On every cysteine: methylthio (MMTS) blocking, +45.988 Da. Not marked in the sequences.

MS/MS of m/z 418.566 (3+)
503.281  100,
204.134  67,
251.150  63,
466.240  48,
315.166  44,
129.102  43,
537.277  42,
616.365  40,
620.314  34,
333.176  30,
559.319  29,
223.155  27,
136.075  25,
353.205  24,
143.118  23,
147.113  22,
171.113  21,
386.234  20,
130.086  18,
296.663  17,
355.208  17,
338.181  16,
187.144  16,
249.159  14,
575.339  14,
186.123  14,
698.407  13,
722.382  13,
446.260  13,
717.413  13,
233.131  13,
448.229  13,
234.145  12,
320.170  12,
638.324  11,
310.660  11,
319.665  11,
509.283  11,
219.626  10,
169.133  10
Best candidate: HLSQATLGLEGK
How sure: secure
PTMs: none
Chemical formula: C54H92N16O18
Explained intensity: 75%
Cleavages seen: 10 of 11
Cleavage: one end was not made by the enzyme
Order taken from the database: H1-L2
Labelled peaks:
ion	m/z
y1-H2O	129.102
y1-NH3	130.086
int LG-CO	143.118
y1	147.113
int LG	171.113
y2-H2O	186.123
y2	204.134
a2	223.155
b2	251.150
b6-H2O^2	310.660
y3-H2O	315.166
b6^2	319.665
b3-H2O	320.170
y3	333.176
b3	338.181
y4	446.260
b4-H2O	448.229
b4	466.240
y5	503.281
a5	509.283
b5	537.277
y6	616.365
b6-H2O	620.314
b6	638.324
y7	717.413

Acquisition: The sample was sourced from Marchantia polymorpha. Cleavage enzyme: trypsin. Measured on Orbitrap Exploris 480 (HCD).